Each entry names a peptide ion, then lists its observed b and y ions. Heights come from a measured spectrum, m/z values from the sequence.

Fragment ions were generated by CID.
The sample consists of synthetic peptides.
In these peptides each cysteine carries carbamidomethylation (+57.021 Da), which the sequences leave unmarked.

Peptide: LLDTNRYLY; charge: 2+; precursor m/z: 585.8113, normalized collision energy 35
495.274	100% b8(2+)
989.541	79% b8
944.447	71% y7
876.457	49% b7
438.732	24% b7(2+)
182.081	17% y1
829.420	15% y6
227.175	15% b2
295.165	13% y2
713.394	12% b6
728.373	10% y5
342.202	9% b3
472.727	7% y7(2+)
614.330	5% y4
443.250	4% b4
458.229	4% y3
1057.531	3% y8
529.269	3% y8(2+)
357.201	1% b6(2+)

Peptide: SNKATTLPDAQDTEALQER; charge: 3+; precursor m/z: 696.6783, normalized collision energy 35
686.821	100% y12(2+)
716.394	67% b7
616.341	33% y5
545.262	31% y9(2+)
545.304	31% y4
432.220	29% y3
961.458	23% y8
743.363	20% y13(2+)
745.384	19% y6
846.432	19% y7
736.847	15% b14(2+)
672.326	12% b13(2+)
603.310	12% b6
564.288	12% b11(2+)
772.365	10% b15(2+)
828.907	10% b16(2+)
892.937	10% b17(2+)
304.162	9% y2
621.802	8% b12(2+)
943.976	7% y17(2+)
793.886	7% y14(2+)
502.262	7% b5
957.458	7% b18(2+)
1089.517	6% y9
928.473	6% b9
999.511	6% b10
500.259	5% b10(2+)
580.781	5% y10(2+)
844.410	4% y15(2+)
1127.569	3% b11
1000.998	3% y18(2+)
423.719	3% y7(2+)
330.177	2% b3
401.214	2% b4
1242.596	2% b12
1160.554	1% y10
464.740	1% b9(2+)
1372.634	1% y12
481.233	1% y8(2+)
1275.581	1% y11
407.227	1% b8(2+)
302.158	1% b6(2+)
638.294	1% y11(2+)
813.446	1% b8
358.701	1% b7(2+)
1343.644	1% b13
202.082	1% b2
308.674	1% y5(2+)
201.111	1% b4(2+)
273.156	1% y4(2+)
1543.724	1% b15
373.196	1% y6(2+)

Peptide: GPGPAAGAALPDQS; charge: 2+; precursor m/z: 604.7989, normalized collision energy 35
763.410	100% b10
446.188	83% y4
559.272	20% y5
650.326	19% b9
829.405	4% y9
579.289	4% b8
380.193	4% b5
630.309	4% y6
451.230	3% b6
758.368	3% y8
975.489	3% b12
508.251	2% b7
234.108	1% y2
701.346	1% y7
860.462	1% b11
349.135	1% y3
1103.548	1% b13
309.156	1% b4
900.442	1% y10
997.495	1% y11
212.103	1% b3
1054.516	1% y12

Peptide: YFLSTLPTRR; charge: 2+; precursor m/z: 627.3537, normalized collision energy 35
311.139	100% b2
529.320	88% y4
1079.588	72% b9
545.822	52% y9(2+)
472.288	46% y8(2+)
830.484	35% y7
424.223	33% b3
415.746	30% y7(2+)
511.255	23% b4
612.303	21% b5
943.568	20% y8
743.452	20% y6
642.405	17% y5
372.230	13% y6(2+)
725.387	12% b6
432.268	9% y3
321.706	7% y5(2+)
331.220	3% y2
540.298	3% b9(2+)
1090.637	3% y9
175.119	3% y1
822.440	3% b7
923.487	1% b8

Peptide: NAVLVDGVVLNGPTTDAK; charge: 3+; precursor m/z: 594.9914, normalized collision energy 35
749.909	100% y15(2+)
586.320	40% y12(2+)
285.156	32% b3
693.367	25% y14(2+)
867.493	12% b9
768.425	10% b8
689.346	10% y7
186.087	9% b2
497.308	9% b5
803.389	8% y8
398.240	8% b4
632.325	6% y6
643.833	5% y13(2+)
834.962	4% y17(2+)
434.225	4% y4
268.140	4% y5(2+)
508.275	3% y10(2+)
557.809	3% y11(2+)
218.150	3% y2
916.473	3% y9
980.578	2% b10
612.335	2% b6
535.272	2% y5
458.740	2% y9(2+)
669.357	2% b7
1015.542	1% y10
1151.642	1% b12
345.177	1% y7(2+)
1094.620	1% b11
402.198	1% y8(2+)
333.177	1% y3
1171.632	1% y12
1349.742	1% b14
1286.659	1% y13

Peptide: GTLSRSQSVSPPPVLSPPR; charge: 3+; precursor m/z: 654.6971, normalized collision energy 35
480.287	100% y9(2+)
1003.517	54% b10
523.803	46% y10(2+)
916.485	24% b9
959.567	22% y9
431.761	18% y8(2+)
862.515	16% y8
550.788	14% b11(2+)
502.262	14% b10(2+)
1046.599	11% y10
599.315	8% b12(2+)
602.326	8% b6
765.462	7% y7
797.433	7% b16(2+)
458.746	7% b9(2+)
369.224	6% y3
616.854	6% y12(2+)
817.416	5% b8
845.960	5% b17(2+)
845.965	5% y16(2+)
456.257	5% y4
569.341	4% y5
730.384	4% b7
409.212	3% b8(2+)
383.235	3% y7(2+)
802.449	3% y15(2+)
697.375	3% b14(2+)
894.486	3% b18(2+)
902.507	3% y17(2+)
647.841	2% b13(2+)
724.399	2% y14(2+)
1100.569	1% b11
668.409	1% y6
515.294	1% b5
680.883	1% y13(2+)
285.174	1% y5(2+)
272.160	1% b3
272.172	1% y2
1145.668	1% y11
359.193	1% b4
258.150	1% b5(2+)
185.116	1% y3(2+)
1197.622	1% b12
1447.790	1% y14
1294.675	1% b13
1232.700	1% y12

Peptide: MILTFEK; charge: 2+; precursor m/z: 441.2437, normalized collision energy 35
637.356	100% y5
245.132	29% b2
750.440	14% y6
524.271	11% y4
358.216	5% b3
423.224	2% y3
735.375	1% b6
459.264	1% b4
147.113	1% y1
375.723	1% y6(2+)
276.155	1% y2
319.181	1% y5(2+)
606.332	1% b5